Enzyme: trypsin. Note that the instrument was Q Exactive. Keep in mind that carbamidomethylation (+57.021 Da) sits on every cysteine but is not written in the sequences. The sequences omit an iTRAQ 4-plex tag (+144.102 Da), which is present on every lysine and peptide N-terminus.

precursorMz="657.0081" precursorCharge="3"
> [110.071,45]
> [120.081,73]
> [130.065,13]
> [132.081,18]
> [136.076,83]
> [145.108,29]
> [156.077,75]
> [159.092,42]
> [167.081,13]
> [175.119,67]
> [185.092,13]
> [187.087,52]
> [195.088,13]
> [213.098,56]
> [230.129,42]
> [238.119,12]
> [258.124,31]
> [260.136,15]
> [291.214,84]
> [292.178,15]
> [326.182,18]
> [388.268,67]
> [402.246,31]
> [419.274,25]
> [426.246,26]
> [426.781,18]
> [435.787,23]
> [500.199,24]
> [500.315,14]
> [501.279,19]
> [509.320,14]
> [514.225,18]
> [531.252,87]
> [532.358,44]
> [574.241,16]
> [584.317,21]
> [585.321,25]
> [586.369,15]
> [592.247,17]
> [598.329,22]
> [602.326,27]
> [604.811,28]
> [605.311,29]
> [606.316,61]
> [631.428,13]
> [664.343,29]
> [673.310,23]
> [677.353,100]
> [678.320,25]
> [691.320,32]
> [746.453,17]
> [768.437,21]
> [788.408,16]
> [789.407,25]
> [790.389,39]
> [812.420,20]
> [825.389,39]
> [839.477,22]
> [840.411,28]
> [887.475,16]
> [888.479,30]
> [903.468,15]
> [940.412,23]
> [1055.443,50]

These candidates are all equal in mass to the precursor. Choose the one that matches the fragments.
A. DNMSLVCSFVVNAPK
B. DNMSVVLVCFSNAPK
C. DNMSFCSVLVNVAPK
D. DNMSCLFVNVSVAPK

DNMSVVLVCFSNAPK, candidate B. How many b and y ions does each candidate match? 4 for A, 7 for B, 4 for C and 4 for D.

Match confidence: very strong, 99%
Peak annotations: 291.214 (y1); 120.081 (imm F); 388.268 (y2); 790.389 (b6); 691.320 (b5); 145.108 (cleaved tag); 673.310 (b5-H2O); 592.247 (b4); 574.241 (b4-H2O); 260.136 (b1); 903.468 (b7)